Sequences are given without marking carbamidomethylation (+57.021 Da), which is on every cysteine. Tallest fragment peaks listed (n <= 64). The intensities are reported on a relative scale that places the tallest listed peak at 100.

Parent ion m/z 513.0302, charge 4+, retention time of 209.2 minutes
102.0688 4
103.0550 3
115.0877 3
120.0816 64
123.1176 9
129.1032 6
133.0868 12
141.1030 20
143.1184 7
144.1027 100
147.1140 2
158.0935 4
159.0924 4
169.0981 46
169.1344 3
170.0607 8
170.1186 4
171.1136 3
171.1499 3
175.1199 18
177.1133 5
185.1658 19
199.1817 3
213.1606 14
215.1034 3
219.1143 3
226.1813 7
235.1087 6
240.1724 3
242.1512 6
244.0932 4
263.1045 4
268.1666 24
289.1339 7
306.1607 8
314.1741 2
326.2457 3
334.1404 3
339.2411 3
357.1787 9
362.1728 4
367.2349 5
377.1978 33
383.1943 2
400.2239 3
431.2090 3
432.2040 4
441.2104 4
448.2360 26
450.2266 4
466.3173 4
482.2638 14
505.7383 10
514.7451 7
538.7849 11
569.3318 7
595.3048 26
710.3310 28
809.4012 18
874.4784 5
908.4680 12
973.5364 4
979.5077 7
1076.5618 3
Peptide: VILQDFTGVPAVVDFAAMR
P(correct): 99%
Other possibilities: none in contention
Modified residues: none | Formula: C94H149N23O26S | Protein match: Cytoplasmic aconitate hydratase (ACO1, P21399)
Fragment assignments: 175.12 = y1, 306.16 = y2, 377.20 = y3, 448.24 = y4, 595.30 = y5, 710.33 = y6, 809.40 = y7, 908.47 = y8, 979.51 = y9, 1076.56 = y10, 538.78 = y10^2+, 213.16 = b2, 326.25 = b3, 569.33 = b5, 874.48 = b8, 973.54 = b9, 158.09 = y1-NH3, 289.13 = y2-NH3, 431.21 = y4-NH3, 185.17 = a2, 141.10 = int(PA-CO), 143.12 = int(AV-CO), 169.10 = int(PA), 171.11 = int(AV), 215.10 = int(VD), 219.11 = int(FA), 235.11 = int(DF-CO), 242.15 = int(LQ), 244.09 = int(QD), 263.10 = int(DF), 268.17 = int(VPA), 314.17 = int(VVD), 334.14 = int(DFA), 357.18 = int(LQD), 362.17 = int(VDF), 367.23 = int(VPAV), 482.26 = int(PAVVD), 120.08 = imm F

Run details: Sample: Homo sapiens. Recorded for this sample: method: Q Exactive, LC-MS/MS. Proteolysis was carried out with trypsin. Ions fragmented via HCD.